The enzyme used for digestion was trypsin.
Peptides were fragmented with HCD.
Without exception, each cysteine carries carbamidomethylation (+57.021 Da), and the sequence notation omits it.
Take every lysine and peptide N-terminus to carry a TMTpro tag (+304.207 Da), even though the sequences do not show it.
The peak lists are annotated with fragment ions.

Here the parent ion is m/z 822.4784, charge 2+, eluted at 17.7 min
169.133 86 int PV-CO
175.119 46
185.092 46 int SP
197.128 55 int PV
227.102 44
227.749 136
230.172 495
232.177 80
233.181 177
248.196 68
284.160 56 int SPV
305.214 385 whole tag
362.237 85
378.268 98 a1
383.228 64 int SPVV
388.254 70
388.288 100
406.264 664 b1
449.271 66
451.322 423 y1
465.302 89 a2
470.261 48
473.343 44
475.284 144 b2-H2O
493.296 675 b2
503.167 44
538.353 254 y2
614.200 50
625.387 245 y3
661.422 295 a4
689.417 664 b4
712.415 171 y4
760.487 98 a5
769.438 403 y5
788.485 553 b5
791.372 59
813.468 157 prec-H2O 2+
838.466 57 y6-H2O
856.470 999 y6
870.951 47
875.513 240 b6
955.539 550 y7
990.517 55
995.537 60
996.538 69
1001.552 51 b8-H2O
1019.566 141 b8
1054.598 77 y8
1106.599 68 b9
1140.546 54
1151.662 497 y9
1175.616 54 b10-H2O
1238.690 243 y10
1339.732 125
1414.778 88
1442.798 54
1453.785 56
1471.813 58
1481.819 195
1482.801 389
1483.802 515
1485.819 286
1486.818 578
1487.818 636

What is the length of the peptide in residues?
11 residues.

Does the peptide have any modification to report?
The answer is no.

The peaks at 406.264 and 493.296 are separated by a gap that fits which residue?
The residue mass of serine (S) is 87.032, which matches the gap of 87.032.

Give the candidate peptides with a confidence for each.
TSPVVSGSSSK, probability 99%